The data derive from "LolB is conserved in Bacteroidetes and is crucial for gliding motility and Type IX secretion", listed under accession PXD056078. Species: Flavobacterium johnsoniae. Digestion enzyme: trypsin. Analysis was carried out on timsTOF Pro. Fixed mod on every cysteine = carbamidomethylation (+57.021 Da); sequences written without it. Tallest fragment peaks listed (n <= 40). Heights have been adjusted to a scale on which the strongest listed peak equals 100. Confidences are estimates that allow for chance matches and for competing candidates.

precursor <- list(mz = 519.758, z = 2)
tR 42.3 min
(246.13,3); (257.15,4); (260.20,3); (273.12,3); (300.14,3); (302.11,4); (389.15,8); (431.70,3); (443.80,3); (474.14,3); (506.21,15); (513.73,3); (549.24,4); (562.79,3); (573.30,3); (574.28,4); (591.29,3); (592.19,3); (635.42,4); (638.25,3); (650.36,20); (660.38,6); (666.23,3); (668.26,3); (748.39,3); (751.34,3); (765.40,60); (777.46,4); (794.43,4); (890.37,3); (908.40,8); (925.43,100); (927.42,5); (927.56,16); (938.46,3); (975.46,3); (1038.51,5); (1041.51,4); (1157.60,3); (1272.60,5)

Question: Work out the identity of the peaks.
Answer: y2 +IK 260.20 | y5 +WFG 650.36 | y6 +D 765.40 | y7 +C 925.43 | b3 +LCD 389.15 | y7-NH3 908.40 | a2 246.13 | precursor 1038.51 | int. DW 302.11

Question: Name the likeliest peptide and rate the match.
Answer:
1. LCDWFGIK 0.99

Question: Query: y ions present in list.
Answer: y2, y5, y6 and y7.

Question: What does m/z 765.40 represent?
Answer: The ion y6 gives the peak at m/z 765.40; it corresponds to the last 6 residues (DWFGIK), charge 1+.

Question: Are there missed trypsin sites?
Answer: None present.

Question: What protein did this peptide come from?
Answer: RNA methyltransferase, TrmH family (SAMN05444388_101476, A0A1M5GMD2), residues 117 to 124.